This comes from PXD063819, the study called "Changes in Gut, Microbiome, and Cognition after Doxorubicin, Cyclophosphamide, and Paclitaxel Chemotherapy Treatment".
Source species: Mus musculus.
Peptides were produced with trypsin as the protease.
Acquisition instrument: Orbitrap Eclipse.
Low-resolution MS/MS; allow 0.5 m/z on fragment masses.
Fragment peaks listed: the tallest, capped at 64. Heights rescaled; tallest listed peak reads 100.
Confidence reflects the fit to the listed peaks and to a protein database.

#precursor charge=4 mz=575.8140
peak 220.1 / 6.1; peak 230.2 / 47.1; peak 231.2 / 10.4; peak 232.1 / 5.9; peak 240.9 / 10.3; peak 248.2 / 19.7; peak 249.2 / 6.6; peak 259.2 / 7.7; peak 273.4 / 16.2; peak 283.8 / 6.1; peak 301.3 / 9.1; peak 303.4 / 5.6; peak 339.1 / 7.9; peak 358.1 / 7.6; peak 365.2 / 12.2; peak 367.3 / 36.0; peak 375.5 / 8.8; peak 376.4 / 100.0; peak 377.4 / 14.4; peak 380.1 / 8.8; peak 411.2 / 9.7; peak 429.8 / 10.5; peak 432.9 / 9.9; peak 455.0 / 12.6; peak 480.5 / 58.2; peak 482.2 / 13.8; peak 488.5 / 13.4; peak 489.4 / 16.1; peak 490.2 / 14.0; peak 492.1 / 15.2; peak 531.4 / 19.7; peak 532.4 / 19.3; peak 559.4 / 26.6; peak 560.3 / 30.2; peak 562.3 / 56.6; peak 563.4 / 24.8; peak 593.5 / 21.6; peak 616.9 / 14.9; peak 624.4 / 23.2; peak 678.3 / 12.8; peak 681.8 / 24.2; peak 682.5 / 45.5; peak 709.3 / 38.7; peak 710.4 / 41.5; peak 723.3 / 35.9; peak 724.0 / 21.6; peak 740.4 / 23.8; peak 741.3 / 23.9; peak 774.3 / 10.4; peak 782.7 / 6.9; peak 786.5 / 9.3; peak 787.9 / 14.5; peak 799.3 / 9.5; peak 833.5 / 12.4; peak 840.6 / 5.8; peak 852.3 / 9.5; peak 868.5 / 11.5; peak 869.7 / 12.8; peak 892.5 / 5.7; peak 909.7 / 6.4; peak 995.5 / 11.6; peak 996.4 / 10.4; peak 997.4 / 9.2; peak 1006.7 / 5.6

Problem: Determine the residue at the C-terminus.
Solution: Lysine, written K.

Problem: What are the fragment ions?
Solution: 240.9: b(2)²⁺, 339.1: a(1), 367.3: b(1), 376.4: y(1), 377.4: y(1)+i, 480.5: b(2), 560.3: b(8)²⁺, 562.3: y(2), 563.4: y(2)+i, 593.5: b(3), 624.4: b(9)²⁺, 681.8: b(10)²⁺, 709.3: y(3), 740.4: b(4), 840.6: a(5), 868.5: b(5)

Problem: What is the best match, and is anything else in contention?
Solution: (tmt)-HILFQHGGQDTQFWK(tmt)
Estimated probability: 99%
Next best: none

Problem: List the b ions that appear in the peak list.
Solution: b1, b2, b3, b4, b5, b8, b9 and b10.